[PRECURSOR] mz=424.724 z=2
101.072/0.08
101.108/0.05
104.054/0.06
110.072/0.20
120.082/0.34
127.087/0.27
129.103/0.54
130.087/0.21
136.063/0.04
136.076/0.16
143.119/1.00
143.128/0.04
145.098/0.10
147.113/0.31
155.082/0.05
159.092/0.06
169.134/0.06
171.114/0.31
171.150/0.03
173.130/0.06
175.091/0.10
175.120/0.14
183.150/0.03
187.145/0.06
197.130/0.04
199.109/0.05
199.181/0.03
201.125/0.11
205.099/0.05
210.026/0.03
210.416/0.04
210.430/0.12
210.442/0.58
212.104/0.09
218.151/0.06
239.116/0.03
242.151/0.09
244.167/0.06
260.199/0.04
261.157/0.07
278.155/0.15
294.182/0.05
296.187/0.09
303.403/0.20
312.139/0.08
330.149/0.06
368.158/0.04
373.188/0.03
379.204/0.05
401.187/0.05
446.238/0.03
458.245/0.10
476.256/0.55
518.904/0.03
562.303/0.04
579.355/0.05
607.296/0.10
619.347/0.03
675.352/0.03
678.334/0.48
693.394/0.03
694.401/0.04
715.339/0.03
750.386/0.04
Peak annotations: a2 = 143.119; y4 = 476.256; y1-H2O = 129.103; y6 = 678.334; b2 = 171.114; y1 = 147.113; y1-NH3 = 130.087; y2 = 278.155; y5 = 607.296; y4-H2O = 458.245; b3 = 242.151; internal MPT-H2O = 312.139; immonium M = 104.054; internal MPT = 330.149; internal AMPT = 401.187; internal PT = 199.109; immonium K = 101.108; y3 = 379.204; b4 = 373.188
Rank 1: AVAMPTMK
Estimated probability: 0.99
Monoisotopic mass: 847.4296 Da
Backbone bonds with an ion: 6 of 7
Termini: one end was not made by the enzyme
Stretches of unproven order: A1-V2

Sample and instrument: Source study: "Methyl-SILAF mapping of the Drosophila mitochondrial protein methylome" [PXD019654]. Sample: Drosophila melanogaster. Digestion of the proteins employed trypsin. Spectra were acquired by HCD fragmentation.